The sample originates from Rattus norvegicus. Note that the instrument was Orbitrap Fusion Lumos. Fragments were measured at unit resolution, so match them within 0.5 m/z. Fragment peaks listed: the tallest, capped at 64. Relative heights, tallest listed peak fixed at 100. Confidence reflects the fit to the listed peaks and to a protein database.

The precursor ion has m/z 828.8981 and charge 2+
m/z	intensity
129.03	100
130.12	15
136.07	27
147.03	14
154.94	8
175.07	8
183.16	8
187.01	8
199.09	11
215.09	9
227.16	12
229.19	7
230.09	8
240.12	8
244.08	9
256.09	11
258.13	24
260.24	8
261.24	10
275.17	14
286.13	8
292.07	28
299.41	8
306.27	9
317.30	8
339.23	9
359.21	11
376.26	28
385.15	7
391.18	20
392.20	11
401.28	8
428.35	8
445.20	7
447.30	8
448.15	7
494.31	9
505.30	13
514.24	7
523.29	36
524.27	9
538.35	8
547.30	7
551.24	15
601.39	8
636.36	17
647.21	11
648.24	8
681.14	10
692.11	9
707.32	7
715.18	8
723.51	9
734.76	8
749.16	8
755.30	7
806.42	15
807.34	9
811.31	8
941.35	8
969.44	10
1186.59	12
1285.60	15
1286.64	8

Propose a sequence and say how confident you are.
{"YKVCNY[Phospho]GLIFTQK": 0.85, "Y[Phospho]KVCNYGLIFTQK": 0.10}
The peaks do not settle the modification site.

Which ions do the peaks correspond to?
129.03 = y1-H2O; 147.03 = y1; 258.13 = y2-NH3; 275.17 = y2; 292.07 = b2; 359.21 = y3-NH3; 376.26 = y3; 391.18 = b3; 494.31 = b4; 505.30 = y4-H2O; 523.29 = y4; 524.27 = y4 iso1; 636.36 = y5; 806.42 = y7; 807.34 = y7 iso1

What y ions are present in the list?
y1, y2, y3, y4, y5 and y7.